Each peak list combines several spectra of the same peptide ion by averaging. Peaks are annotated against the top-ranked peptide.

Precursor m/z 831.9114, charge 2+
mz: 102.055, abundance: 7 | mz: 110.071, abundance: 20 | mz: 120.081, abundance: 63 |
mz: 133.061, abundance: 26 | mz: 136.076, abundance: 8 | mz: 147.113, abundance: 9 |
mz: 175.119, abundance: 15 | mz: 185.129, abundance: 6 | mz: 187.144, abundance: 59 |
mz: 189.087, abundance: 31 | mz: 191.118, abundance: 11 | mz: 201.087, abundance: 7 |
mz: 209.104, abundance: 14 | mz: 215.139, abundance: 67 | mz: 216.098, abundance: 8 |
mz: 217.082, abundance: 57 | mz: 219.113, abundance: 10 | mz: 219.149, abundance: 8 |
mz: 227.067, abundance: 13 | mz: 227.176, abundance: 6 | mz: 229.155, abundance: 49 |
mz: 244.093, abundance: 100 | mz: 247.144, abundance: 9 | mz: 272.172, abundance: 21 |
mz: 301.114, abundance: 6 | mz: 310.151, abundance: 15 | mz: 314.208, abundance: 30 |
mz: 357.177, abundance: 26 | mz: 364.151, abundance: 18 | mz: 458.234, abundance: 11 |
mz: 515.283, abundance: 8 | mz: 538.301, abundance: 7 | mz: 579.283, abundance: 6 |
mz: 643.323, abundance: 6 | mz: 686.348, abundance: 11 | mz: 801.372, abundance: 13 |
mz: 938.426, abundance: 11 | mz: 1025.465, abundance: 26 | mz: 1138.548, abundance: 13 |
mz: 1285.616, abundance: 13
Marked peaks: {"Imm-E": 102.06, "Imm-H": 110.07, "Imm-F": 120.08, "y1": 175.12, "a2": 187.14, "b2": 215.14, "b3": 314.21, "y4-CH4SO": 458.23, "y6-CH4SO": 686.35, "y7-CH4SO": 801.37, "y8-CH4SO": 938.43, "y9-CH4SO": 1025.47, "y10-CH4SO": 1138.55, "y11-CH4SO": 1285.62}
Candidates:
  TIVFISHDLDEAM(ox)R: 60%

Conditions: The material is from Escherichia coli. MS2 fragmentation method: HCD.